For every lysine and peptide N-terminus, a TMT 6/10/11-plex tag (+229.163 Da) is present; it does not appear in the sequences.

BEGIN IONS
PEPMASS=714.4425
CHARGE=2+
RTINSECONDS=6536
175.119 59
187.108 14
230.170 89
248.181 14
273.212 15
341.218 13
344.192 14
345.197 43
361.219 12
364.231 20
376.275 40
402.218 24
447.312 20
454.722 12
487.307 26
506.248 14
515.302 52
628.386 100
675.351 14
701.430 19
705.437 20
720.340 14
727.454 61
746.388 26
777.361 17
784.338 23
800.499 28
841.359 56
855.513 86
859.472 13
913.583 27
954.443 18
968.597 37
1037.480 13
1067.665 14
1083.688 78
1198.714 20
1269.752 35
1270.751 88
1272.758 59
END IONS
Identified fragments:
175.119	y1
187.108	int(VS)
230.170	tag ion
341.218	int(LVQ)
344.192	y3-17
345.197	b1
361.219	y3
402.218	b2
487.307	a3
515.302	b3
628.386	b4
701.430	y6
705.437	p-18(2+)
727.454	b5
800.499	y7
855.513	b6
913.583	y8
968.597	b7
1067.665	b8
1083.688	y10
Best candidate: DGLLVQLVSVR (99%)
PTMs: only the fixed ones
Elemental formula: C61[13C]4H115N16[15N]O18
Calculated monoisotopic mass: 1426.8711 Da
Mass error: -0.4 ppm
Protein: AP-1 complex subunit gamma (AP-1gamma, Q7KVR8)
Neutral mass: 1426.870 Da

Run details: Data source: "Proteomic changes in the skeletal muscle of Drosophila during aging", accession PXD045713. The biological source of the sample is Drosophila melanogaster. Conditions of this sample: run type: fraction series; strain: w1118; material: thorax (skeletal muscle), male; mixed conditions: age 1 week and 8 weeks; fraction: 6. Digestion was done with trypsin. Fragmentation: HCD; instrument: Orbitrap Fusion.